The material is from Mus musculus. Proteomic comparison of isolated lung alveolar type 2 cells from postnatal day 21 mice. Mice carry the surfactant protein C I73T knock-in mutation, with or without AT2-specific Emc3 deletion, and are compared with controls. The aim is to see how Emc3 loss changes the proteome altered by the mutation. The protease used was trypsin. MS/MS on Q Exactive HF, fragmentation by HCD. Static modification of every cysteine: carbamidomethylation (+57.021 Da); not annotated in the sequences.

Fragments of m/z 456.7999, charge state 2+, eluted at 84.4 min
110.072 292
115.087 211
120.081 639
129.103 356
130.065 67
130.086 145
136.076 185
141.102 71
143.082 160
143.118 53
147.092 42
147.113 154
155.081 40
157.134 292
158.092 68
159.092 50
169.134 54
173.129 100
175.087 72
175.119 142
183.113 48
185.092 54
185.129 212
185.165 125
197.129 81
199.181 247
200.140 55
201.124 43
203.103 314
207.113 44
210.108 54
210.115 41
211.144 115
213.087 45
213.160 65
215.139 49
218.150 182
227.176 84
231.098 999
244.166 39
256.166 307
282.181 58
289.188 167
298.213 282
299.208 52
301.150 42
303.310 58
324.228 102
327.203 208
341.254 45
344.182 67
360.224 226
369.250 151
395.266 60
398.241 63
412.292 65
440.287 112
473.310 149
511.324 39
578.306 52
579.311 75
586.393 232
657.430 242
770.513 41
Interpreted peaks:
147.113	y1 +K
218.150	y2 +A
289.188	y3 +A
360.224	y4 +A
473.310	y5 +L
586.393	y6 +L
657.430	y7 +A
770.513	y8 +L
143.082	b2 +AA
256.166	b3 +L
327.203	b4 +A
440.287	b5 +L
129.103	y1-H2O
130.086	y1-NH3
200.140	y2-H2O
201.124	y2-NH3
115.087	a2
299.208	a4
412.292	a5
298.213	internal LAL
369.250	internal ALAL
Top candidate: AALALLAAAK
Match confidence: 99%
Elemental formula: C42H77N11O11
Monoisotopic mass: 911.5804 Da
Precursor error: +5.3 ppm
Cleavages seen: 8 of 9
Protein: Dynein axonemal heavy chain 5 (Dnah5, Q8VHE6)
Position in protein: 311-320
Organism: Mus musculus
Measured neutral mass: 911.585 Da
Order taken from the database: none